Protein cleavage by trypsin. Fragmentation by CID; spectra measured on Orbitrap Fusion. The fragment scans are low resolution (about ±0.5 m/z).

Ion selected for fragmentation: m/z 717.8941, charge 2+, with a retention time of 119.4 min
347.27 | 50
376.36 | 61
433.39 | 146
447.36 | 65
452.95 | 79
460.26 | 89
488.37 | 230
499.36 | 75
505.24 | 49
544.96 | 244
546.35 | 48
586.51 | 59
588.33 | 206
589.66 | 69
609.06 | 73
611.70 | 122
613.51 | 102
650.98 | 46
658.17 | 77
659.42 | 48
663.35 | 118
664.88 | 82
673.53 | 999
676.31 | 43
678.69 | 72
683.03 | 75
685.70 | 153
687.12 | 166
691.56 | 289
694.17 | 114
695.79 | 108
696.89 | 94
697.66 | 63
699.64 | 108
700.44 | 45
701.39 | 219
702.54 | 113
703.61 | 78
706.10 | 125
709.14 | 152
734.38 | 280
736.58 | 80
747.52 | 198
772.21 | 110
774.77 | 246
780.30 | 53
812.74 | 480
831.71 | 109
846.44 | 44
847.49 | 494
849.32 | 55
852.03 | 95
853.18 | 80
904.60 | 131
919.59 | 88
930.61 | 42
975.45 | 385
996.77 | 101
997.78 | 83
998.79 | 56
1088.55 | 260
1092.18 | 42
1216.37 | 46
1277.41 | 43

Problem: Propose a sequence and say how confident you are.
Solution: (+229.16)-FQSAAIGALQEA
Confidence: high, 99%

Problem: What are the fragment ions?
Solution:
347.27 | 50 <y3>
376.36 | 61 <?>
433.39 | 146 <?>
447.36 | 65 <?>
452.95 | 79 <?>
460.26 | 89 <y4>
488.37 | 230 <b2-17>
499.36 | 75 <?>
505.24 | 49 <b2>
544.96 | 244 <?>
546.35 | 48 <?>
586.51 | 59 <?>
588.33 | 206 <y6>
589.66 | 69 <?>
609.06 | 73 <?>
611.70 | 122 <?>
613.51 | 102 <?>
650.98 | 46 <?>
658.17 | 77 <?>
659.42 | 48 <?>
663.35 | 118 <b4>
664.88 | 82 <?>
673.53 | 999 <?>
676.31 | 43 <?>
678.69 | 72 <?>
683.03 | 75 <?>
685.70 | 153 <?>
687.12 | 166 <?>
691.56 | 289 <?>
694.17 | 114 <?>
695.79 | 108 <?>
696.89 | 94 <?>
697.66 | 63 <?>
699.64 | 108 <?>
700.44 | 45 <?>
701.39 | 219 <y7>
702.54 | 113 <y7+i>
703.61 | 78 <?>
706.10 | 125 <?>
709.14 | 152 <parent-18^2>
734.38 | 280 <b5>
736.58 | 80 <?>
747.52 | 198 <?>
772.21 | 110 <y8>
774.77 | 246 <?>
780.30 | 53 <?>
812.74 | 480 <?>
831.71 | 109 <?>
846.44 | 44 <?>
847.49 | 494 <b6>
849.32 | 55 <?>
852.03 | 95 <?>
853.18 | 80 <?>
904.60 | 131 <b7>
919.59 | 88 <?>
930.61 | 42 <y10>
975.45 | 385 <b8>
996.77 | 101 <?>
997.78 | 83 <?>
998.79 | 56 <?>
1088.55 | 260 <b9>
1092.18 | 42 <?>
1216.37 | 46 <?>
1277.41 | 43 <?>

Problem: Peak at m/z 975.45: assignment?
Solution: The signal at m/z 975.45 is annotated b8: the first 8 residues (FQSAAIGA), charge 1+.

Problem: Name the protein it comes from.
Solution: Histone H3.3 (H3-3A, P84243), residues 85 to 96 (other genes whose proteins hold it: 2).